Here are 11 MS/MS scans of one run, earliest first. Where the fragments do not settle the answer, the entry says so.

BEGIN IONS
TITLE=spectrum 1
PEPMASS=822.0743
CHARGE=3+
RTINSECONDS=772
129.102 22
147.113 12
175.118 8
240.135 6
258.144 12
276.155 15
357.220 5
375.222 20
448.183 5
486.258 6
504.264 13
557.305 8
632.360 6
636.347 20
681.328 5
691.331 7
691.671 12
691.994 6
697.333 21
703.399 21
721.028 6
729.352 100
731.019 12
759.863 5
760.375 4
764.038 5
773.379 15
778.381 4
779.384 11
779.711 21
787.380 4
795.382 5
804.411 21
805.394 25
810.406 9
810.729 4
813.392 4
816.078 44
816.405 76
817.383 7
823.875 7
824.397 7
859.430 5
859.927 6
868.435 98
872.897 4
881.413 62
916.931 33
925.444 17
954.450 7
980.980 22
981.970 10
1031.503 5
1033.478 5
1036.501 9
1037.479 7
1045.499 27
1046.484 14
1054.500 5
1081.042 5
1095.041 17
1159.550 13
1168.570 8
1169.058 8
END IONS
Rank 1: ISRAEGDLRENGGYQDAKEVEK (very likely, 90%)
Molecular formula: C102H166N32O39
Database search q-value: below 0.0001
Neutral mass: 2463.201 Da
Peak annotations: 729.352 b7; 868.435 y15++; 816.405 p-NH3+++; 881.413 b16++; 816.078 p-H2O+++; 916.931 b17++; 1045.499 b19++; 980.980 b18++; 129.102 y1-H2O; 703.399 y6; 375.222 y3; 1095.041 b20++; 276.155 y2; 504.264 y4; 1159.550 b21++; 258.144 y2-H2O; 147.113 y1; 1036.501 b19-H2O++; 557.305 b5; 954.450 y17++; 859.927 y15-NH3++; 632.360 y5; 486.258 y4-H2O; 759.863 b14++; 1054.500 y19++; 859.430 y15-H2O++; 357.220 b3; 872.897 b16-NH3++

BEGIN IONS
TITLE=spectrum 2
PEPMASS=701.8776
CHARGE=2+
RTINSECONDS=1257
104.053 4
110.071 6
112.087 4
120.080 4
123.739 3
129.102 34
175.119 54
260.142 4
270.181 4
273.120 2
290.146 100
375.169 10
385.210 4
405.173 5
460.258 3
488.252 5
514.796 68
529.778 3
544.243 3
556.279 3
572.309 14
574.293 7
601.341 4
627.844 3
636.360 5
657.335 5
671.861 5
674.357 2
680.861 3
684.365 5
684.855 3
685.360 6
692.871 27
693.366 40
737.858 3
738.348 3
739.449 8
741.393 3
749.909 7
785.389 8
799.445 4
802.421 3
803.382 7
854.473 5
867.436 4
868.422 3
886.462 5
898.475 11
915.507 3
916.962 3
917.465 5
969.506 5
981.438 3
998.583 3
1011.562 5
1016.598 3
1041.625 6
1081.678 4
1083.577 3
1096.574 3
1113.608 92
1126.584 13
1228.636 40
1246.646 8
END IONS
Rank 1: MKDILQLRDDR (near certain, 99%)
Molecular formula: C58H103N19O19S
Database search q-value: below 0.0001
Neutral mass: 1401.741 Da
Peak annotations: 290.146 y2; 1113.608 b9; 514.796 y8++; 175.119 y1; 693.366 p-NH3++; 1228.636 b10; 692.871 p-H2O++; 572.309 y9++; 1126.584 y9-NH3; 898.475 y7-NH3; 375.169 b3; 785.389 y6-NH3; 657.335 y5-NH3; 405.173 y3; 636.360 y10++; 488.252 b4; 1011.562 y8-NH3; 260.142 b2; 104.053 imm(M); 601.341 b5; 112.087 imm(R-NH3); 627.844 y10-NH3++; 998.583 b8; 915.507 y7; 1096.574 b9-NH3; 802.421 y6; 460.258 a4; 544.243 y4-NH3; 674.357 y5; 273.120 y2-NH3

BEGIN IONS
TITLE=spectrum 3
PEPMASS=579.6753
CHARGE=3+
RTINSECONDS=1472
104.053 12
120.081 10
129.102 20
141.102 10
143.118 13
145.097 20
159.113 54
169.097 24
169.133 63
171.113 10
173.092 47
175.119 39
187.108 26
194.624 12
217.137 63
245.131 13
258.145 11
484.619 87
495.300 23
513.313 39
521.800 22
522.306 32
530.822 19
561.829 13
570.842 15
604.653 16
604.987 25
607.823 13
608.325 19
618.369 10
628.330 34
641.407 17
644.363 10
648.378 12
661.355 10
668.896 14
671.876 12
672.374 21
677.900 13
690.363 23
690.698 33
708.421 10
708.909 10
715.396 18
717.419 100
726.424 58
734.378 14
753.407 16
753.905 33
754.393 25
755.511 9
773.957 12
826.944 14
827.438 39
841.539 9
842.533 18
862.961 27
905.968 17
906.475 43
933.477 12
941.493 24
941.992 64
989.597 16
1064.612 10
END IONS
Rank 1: TALPTIGIRPTIDGRR (very likely, 90%)
Molecular formula: C75H133N25O22
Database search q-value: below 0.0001
Neutral mass: 1736.004 Da
Peak annotations: 717.419 y13-H2O++; 484.619 y13+++; 726.424 y13++; 173.092 b2; 175.119 y1; 145.097 a2; 668.896 y12-H2O++; 677.900 y12++; 561.829 y10-H2O++; 773.957 y14-H2O++; 194.624 y3++; 618.369 y11-H2O++

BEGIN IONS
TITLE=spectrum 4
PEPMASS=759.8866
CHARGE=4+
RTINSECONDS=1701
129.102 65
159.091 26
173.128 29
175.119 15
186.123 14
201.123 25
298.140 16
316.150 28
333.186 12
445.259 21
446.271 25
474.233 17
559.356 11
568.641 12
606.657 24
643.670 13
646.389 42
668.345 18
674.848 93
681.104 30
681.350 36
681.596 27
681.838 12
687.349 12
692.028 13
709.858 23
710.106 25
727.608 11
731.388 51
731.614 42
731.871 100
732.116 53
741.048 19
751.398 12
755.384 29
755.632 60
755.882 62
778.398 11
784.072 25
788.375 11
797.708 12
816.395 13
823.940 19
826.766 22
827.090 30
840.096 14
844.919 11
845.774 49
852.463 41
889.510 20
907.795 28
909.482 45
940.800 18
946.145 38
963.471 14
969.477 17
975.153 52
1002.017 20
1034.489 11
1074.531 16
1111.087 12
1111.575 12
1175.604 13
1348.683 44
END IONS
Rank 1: ISDWGKEFAGQNGGKLPSSGMKDSLLSAR (near certain, 99%)
Molecular formula: C131H210N38O43S
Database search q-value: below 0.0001
Neutral mass: 3035.517 Da
Peak annotations: 731.871 y28++++ isotope; 674.848 y13++; 755.882 p-NH3++++ isotope; 755.632 p-NH3++++; 732.116 y28++++ 2nd isotope; 975.153 y28+++; 731.388 y14++; 845.774 y25+++; 909.482 y18++; 1348.683 y13; 646.389 y6; 731.614 y28++++; 852.463 y17++; 946.145 y27+++; 681.350 y26++++ isotope; 681.104 y26++++; 755.384 p-H2O++++; 173.128 a2; 907.795 y26+++; 316.150 b3; 681.596 y26++++ 2nd isotope; 159.091 imm(W); 710.106 y27++++ isotope; 201.123 b2; 446.271 y4; 784.072 y23+++; 606.657 y18+++; 709.858 y27++++; 826.766 y24+++; 445.259 y8++; 1002.017 y20++; 889.510 y8; 823.940 y16++; 741.048 y22+++; 668.345 y20+++; 298.140 b3-H2O; 1074.531 b21++; 175.119 y1; 963.471 b8; 186.123 int. GK; 1175.604 y23++; 816.395 b7; 692.028 y21+++; 568.641 y17+++; 1111.087 y22++; 333.186 y3; 797.708 b23+++; 687.349 b6; 844.919 b16++; 1034.489 b9; 559.356 y5; 788.375 b15++

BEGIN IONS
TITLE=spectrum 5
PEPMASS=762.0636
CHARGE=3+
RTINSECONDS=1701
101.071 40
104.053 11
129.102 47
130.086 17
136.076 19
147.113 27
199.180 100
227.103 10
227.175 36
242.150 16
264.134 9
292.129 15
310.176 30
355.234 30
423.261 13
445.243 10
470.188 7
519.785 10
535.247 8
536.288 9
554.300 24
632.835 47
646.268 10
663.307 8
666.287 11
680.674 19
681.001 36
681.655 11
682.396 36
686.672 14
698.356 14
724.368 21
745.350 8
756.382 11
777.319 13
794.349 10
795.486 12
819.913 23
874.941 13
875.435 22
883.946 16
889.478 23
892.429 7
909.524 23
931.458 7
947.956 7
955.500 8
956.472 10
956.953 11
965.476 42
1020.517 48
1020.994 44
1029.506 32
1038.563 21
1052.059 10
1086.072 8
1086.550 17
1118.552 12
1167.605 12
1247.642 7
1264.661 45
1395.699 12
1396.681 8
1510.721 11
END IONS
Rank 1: LLQYQKDMPEENIKMLYK (near certain, 99%)
Molecular formula: C103H166N24O30S2
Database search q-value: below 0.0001
Neutral mass: 2283.169 Da
Peak annotations: 199.180 a2; 1020.517 b8; 129.102 y1-H2O; 632.835 y10++; 1264.661 y10; 1020.994 y16-NH3++; 965.476 y15++; 101.071 imm(Q); 227.175 b2; 682.396 y5; 1029.506 y16++; 355.234 b3; 310.176 y2; 147.113 y1; 554.300 y4; 819.913 y13++; 889.478 b7; 909.524 y7; 875.435 y14-NH3++; 724.368 y17+++; 1038.563 y8; 136.076 imm(Y); 130.086 y1-NH3; 883.946 y14++; 242.150 int. LQ; 292.129 int. QY; 686.672 y16+++; 698.356 y11++; 874.941 y14-H2O++; 423.261 y3; 1167.605 y9; 1395.699 y11; 795.486 y6; 1510.721 y12; 756.382 p-NH3+++; 104.053 imm(M); 956.953 y15-NH3++; 445.243 b7++; 227.103 int. PE; 519.785 y8++; 956.472 y15-H2O++; 264.134 int. QY-CO; 536.288 y4-H2O; 745.350 b12++; 931.458 b15++; 1247.642 y10-NH3; 470.188 int. PEEN

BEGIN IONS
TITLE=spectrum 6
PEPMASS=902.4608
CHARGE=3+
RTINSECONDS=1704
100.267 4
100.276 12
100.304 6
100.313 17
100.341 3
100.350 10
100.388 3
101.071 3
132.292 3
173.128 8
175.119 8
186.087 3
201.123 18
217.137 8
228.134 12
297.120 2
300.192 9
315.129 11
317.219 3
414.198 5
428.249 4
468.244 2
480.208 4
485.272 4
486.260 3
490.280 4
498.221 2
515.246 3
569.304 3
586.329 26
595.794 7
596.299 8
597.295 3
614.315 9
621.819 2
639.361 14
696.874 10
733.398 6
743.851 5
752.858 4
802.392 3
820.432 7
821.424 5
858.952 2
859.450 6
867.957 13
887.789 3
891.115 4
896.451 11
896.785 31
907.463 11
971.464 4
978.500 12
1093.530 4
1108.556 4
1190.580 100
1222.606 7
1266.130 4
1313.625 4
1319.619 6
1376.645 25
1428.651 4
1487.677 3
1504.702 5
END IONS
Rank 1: MIGANANAIDRGEDRNLFKEAMLR (toss-up, 60%)
Neutral mass: 2704.361 Da
Peak annotations: 896.785 p-NH3+++; 639.361 y10++; 867.957 y14++; 896.451 p-H2O+++; 696.874 y11++; 175.119 y1; 217.137 a2; 1222.606 y22-NH3++; 859.450 y14-NH3++; 414.198 int. NAID; 490.280 y4; 1313.625 b13; 1428.651 b14; 971.464 b10; 1266.130 b23++; 1108.556 b20++; 858.952 y14-H2O++
Probably mixed in: SLVQGEPDASSFPSGGLR, charge 2, m/z 902.45; its peaks: 201.123 b2; 300.192 b3; 428.249 b4; 485.272 b5; 586.329 y6; 614.315 b6; 733.398 y7; 820.432 y8; 907.463 y9; 978.500 y10; 1093.530 y11; 1190.580 y12; 1319.619 y13; 1376.645 y14; 1504.702 y15

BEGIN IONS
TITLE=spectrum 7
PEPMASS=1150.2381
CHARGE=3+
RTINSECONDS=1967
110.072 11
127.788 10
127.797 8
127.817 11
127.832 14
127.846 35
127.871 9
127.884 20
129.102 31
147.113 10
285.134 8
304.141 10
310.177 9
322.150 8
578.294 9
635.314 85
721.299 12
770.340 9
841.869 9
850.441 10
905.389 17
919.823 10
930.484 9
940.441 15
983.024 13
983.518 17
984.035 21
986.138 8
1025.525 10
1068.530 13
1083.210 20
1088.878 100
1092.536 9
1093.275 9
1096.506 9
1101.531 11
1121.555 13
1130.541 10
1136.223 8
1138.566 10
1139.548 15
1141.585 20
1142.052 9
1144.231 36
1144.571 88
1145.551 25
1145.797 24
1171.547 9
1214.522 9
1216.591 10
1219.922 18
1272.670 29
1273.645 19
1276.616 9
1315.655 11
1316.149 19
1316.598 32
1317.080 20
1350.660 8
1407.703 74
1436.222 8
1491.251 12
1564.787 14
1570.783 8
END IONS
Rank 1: SPHFTGYDLRPELTPTRVNVSSMLDGPGNYK (toss-up, 60%)
Neutral mass: 3447.692 Da
Peak annotations: 1088.878 y29+++; 1144.571 p-NH3+++; 635.314 y6; 1407.703 b25++; 1144.231 p-H2O+++; 129.102 y1-H2O; 1272.670 y23++; 905.389 b8; 110.072 imm(H); 304.141 b3-H2O; 1025.525 b18-H2O++; 147.113 y1; 578.294 y5; 310.177 y2; 1436.222 b26++; 322.150 b3

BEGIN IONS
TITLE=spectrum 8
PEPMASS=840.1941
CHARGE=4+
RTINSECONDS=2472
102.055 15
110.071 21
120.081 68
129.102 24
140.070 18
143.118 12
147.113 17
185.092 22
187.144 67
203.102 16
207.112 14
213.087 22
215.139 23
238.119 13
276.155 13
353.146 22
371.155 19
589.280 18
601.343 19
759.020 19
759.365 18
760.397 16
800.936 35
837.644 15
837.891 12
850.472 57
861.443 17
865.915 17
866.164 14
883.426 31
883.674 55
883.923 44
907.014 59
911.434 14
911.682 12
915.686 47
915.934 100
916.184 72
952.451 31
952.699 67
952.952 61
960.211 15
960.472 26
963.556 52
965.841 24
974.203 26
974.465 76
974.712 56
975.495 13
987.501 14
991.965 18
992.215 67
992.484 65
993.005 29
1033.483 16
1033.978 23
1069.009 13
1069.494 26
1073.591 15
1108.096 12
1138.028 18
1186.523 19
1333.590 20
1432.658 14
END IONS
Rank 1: TIFTPHVDCGDFVIIVNADKVVLTGNKENAK (very likely, 90%)
Molecular formula: C150H241N39O46S
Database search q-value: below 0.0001
Neutral mass: 3356.747 Da
Peak annotations: 120.081 imm(F); 187.144 a2; 907.014 y17++; 850.472 y16++; 963.556 y18++; 800.936 y15++; 129.102 y1-H2O; 965.841 y27+++; 215.139 b2; 110.071 imm(H); 1333.590 b12; 1186.523 b11; 861.443 y8; 147.113 y1; 760.397 y7; 1073.591 y10; 102.055 imm(E); 1432.658 b13

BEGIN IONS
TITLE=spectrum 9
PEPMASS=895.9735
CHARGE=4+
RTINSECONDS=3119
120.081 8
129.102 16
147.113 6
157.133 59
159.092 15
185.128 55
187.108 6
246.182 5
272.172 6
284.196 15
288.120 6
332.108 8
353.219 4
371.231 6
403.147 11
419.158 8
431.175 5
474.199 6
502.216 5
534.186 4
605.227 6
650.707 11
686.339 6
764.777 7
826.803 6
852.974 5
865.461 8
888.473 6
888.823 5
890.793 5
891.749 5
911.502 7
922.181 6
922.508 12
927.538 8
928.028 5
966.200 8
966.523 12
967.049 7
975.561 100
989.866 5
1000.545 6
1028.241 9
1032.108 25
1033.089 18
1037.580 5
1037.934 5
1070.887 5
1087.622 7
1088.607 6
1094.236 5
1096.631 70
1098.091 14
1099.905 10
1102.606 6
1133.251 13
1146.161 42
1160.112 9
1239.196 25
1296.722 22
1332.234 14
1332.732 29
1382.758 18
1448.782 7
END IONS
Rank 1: AIVSEDAMTADWVELPPALLRETSNRILNEVK (very likely, 90%)
Molecular formula: C157H258N42O51S
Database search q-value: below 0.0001
Neutral mass: 3579.865 Da
Peak annotations: 975.561 y17++; 1096.631 y19++; 157.133 a2; 185.128 b2; 1146.161 y20++; 1332.732 y23++ isotope; 1032.108 y18++; 1239.196 y21++; 1296.722 y22++; 1382.758 y24++; 129.102 y1-H2O; 284.196 b3; 159.092 imm(W); 1332.234 y23++; 922.508 y24+++ isotope; 650.707 y17+++; 403.147 int. SEDA; 1099.905 y29+++; 332.108 int. SED; 419.158 int. DAMT; 1087.622 y19-H2O++; 967.049 y17-NH3++; 371.231 b4; 147.113 y1; 187.108 int. VS; 474.199 int. TADW; 922.181 y24+++; 288.120 int. TAD; 686.339 b7; 246.182 y2; 1070.887 y28+++; 353.219 b4-H2O

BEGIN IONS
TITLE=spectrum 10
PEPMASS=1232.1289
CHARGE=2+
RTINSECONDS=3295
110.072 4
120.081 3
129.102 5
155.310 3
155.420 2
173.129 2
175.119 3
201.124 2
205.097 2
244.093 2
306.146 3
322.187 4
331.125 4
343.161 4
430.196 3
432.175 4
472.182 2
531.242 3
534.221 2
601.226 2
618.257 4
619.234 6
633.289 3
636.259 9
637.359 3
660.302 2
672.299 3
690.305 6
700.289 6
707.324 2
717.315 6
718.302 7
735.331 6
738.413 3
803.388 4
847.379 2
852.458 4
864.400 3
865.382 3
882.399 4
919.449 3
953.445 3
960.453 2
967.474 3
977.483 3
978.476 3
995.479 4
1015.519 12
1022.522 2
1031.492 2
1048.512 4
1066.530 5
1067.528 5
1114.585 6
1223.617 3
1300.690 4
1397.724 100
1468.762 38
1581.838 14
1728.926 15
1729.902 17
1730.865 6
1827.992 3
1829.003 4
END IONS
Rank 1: GFTSNEVFLAPWVYNTTTIFR (very likely, 90%)
Molecular formula: C117H167N27O32
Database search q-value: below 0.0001
Neutral mass: 2462.243 Da
Peak annotations: 1397.724 y11; 1468.762 y12; 1728.926 y14; 1581.838 y13; 1015.519 y8; 636.259 b6; 718.302 b7-NH3; 735.331 b7; 619.234 b6-NH3; 717.315 b7-H2O; 1114.585 y9; 1067.528 b10 isotope; 1066.530 b10; 852.458 y7; 1048.512 b10-H2O; 995.479 b9; 322.187 y2; 331.125 int. SNE; 618.257 b6-H2O; 432.175 int. TSNE; 882.399 b8; 1829.003 y15 isotope; 343.161 int. NEV; 306.146 b3; 637.359 y5; 175.119 y1; 1223.617 p-NH3++; 1827.992 y15; 120.081 imm(F); 865.382 b8-NH3; 430.196 int. SNEV; 864.400 b8-H2O; 977.483 b9-H2O; 738.413 y6; 244.093 int. NE; 205.097 b2

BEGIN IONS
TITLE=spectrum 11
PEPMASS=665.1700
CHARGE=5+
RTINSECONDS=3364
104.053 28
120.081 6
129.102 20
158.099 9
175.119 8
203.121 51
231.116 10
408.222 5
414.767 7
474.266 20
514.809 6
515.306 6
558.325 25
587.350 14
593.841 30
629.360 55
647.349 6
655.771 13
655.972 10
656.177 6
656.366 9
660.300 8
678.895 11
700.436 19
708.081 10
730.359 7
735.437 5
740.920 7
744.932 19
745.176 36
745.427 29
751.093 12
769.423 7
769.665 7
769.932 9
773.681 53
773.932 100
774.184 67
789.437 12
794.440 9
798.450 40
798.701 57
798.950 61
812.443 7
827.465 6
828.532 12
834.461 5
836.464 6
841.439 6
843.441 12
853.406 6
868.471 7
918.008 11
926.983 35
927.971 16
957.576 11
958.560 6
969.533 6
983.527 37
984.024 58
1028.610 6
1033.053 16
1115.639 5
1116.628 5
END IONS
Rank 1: MVDIRDILDENTRLPALVAASAEKLLGLER (near certain, 99%)
Molecular formula: C144H249N41O46S
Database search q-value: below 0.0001
Neutral mass: 3320.814 Da
Peak annotations: 984.024 b17++ isotope; 629.360 y12++; 203.121 a2; 983.527 b17++; 926.983 b16++; 593.841 y11++; 104.053 imm(M); 558.325 y10++; 474.266 y4; 700.436 y6; 1033.053 b18++; 587.350 y5; 751.093 y21+++; 828.532 y7; 789.437 y22+++; 843.441 b7; 678.895 y13++; 957.576 y8; 231.116 b2; 708.081 y20+++; 175.119 y1; 414.767 y7++; 730.359 b6; 515.306 y9++ isotope; 1028.610 y9; 514.809 y9++; 735.437 y14++; 1115.639 y10

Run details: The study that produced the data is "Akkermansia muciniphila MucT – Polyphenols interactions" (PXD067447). This sample is of Akkermansia muciniphila ATCC BAA-835 origin. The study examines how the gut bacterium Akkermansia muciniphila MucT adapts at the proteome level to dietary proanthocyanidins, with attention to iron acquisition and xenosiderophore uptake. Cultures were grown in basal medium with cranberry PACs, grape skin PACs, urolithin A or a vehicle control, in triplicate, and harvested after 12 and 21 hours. The sample: strain: MucT (ATCC BAA-835); material: cells; medium: basal medium; treatment: vehicle control; time: 21 h. Protein cleavage by trypsin. Instrument: Orbitrap Exploris 480, HCD.